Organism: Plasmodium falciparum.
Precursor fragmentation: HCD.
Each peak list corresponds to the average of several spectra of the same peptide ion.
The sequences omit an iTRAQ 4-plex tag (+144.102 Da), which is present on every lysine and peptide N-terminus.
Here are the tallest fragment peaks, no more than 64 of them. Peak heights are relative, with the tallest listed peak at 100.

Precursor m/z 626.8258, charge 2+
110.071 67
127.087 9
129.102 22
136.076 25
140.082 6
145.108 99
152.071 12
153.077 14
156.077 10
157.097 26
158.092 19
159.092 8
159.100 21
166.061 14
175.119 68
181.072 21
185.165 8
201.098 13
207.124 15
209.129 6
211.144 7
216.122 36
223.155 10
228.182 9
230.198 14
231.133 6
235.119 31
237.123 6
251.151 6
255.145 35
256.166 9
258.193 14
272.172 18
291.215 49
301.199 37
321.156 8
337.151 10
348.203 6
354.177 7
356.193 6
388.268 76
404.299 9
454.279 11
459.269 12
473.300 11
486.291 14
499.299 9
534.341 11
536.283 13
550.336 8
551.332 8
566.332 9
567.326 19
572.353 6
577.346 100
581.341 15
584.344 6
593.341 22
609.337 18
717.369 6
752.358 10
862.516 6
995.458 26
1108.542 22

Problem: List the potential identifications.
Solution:
1. IGWSEYTPR (99%)

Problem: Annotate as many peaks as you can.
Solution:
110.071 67 ?
127.087 9 ?
129.102 22 ?
136.076 25 imm. Y
140.082 6 ?
145.108 99 tag ion
152.071 12 ?
153.077 14 ?
156.077 10 ?
157.097 26 ?
158.092 19 y1-NH3
159.092 8 imm. W
159.100 21 ?
166.061 14 ?
175.119 68 y1
181.072 21 ?
185.165 8 ?
201.098 13 ?
207.124 15 ?
209.129 6 ?
211.144 7 ?
216.122 36 ?
223.155 10 ?
228.182 9 ?
230.198 14 a1
231.133 6 ?
235.119 31 ?
237.123 6 ?
251.151 6 ?
255.145 35 y2-NH3
256.166 9 ?
258.193 14 b1
272.172 18 y2
291.215 49 ?
301.199 37 ?
321.156 8 ?
337.151 10 ?
348.203 6 ?
354.177 7 ?
356.193 6 y3-NH3
388.268 76 ?
404.299 9 ?
454.279 11 ?
459.269 12 ?
473.300 11 a3
486.291 14 ?
499.299 9 ?
534.341 11 ?
536.283 13 y4
550.336 8 ?
551.332 8 ?
566.332 9 ?
567.326 19 ?
572.353 6 ?
577.346 100 ?
581.341 15 ?
584.344 6 ?
593.341 22 ?
609.337 18 ?
717.369 6 b5
752.358 10 y6
862.516 6 ?
995.458 26 y8
1108.542 22 ?

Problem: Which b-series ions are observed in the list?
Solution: b1 and b5.

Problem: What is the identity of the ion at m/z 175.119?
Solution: The ion at m/z 175.119 is y1, corresponding to the last residue (R), charge 1+.